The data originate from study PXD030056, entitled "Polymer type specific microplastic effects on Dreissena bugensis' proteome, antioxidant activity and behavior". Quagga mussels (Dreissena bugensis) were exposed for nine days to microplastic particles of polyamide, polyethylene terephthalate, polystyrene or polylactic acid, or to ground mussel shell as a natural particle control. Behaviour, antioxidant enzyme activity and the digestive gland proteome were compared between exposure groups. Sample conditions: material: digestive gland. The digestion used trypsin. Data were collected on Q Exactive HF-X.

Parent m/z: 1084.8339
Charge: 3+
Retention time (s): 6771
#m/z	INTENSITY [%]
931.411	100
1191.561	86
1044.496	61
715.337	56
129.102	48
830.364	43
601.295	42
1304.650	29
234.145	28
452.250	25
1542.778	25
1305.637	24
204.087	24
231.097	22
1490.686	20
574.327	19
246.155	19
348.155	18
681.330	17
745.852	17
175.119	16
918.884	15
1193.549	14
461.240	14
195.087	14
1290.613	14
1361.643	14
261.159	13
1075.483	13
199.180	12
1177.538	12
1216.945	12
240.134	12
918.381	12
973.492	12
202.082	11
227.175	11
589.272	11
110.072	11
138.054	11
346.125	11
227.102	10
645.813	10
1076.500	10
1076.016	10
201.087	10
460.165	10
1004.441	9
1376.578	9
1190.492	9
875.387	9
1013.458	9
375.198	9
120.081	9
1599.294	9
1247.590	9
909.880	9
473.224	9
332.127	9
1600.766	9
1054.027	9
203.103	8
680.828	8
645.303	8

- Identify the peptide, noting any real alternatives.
  TEIEKNC[Carbamidomethyl]EADSVNSEEILFLTDNPEEAR
Estimated probability: 0.99
Next best: n/a

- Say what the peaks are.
  175.12 [y1], 246.16 [y2], 375.20 [y3], 601.30 [y5], 715.34 [y6], 830.36 [y7], 931.41 [y8], 1044.50 [y9], 1191.56 [y10], 1304.65 [y11], 231.10 [b2], 473.22 [b4], 875.39 [b7], 1004.44 [b8], 1075.48 [b9], 1190.49 [b10], 918.38 [b16^2+], 909.88 [b16-NH3^2+], 203.10 [a2], 199.18 [int IL-CO], 201.09 [int EA], 202.08 [int NS], 227.10 [int PE], 227.18 [int IL], 261.16 [int LF], 346.13 [int SEE], 460.17 [int NSEE], 120.08 [immonium F], 918.88 [b16^2+ 13C]

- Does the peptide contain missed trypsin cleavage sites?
  Yes, 1: after K5.